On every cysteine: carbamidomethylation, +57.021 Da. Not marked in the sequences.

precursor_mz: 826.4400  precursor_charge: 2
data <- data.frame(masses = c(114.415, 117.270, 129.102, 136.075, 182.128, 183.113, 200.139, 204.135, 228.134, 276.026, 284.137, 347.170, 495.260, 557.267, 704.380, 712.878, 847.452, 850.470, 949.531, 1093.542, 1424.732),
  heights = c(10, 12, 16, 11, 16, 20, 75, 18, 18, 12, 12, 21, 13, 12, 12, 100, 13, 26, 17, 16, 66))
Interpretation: QVPGGYTVINKYQGK
Probability: 0.90
Also possible: n/a
Mods: none; Calculated monoisotopic mass: 1650.8730 Da; Error: -4.5 ppm; Matched intensity: 72%; Cleavages seen: 5 of 14; Organism: Homo sapiens; Order not shown by the fragments: Q1-V2, P3-T7, I9-K11, Y12-Q13, G14-K15
Fragment assignments: 129.102 -> y1-H2O; 136.075 -> immonium Y; 200.139 -> a2; 204.135 -> y2; 228.134 -> b2; 495.260 -> y4; 704.380 -> y13-NH3^2; 712.878 -> y13^2; 850.470 -> y7; 949.531 -> y8; 1424.732 -> y13

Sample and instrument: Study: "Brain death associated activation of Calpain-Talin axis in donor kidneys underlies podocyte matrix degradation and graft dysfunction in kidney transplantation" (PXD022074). Sample origin: Homo sapiens. Sample details: run type: fraction series; material: kidney cortex biopsy, pooled; fraction: gel slice 13. Enzyme: trypsin. Source instrument: Q Exactive HF.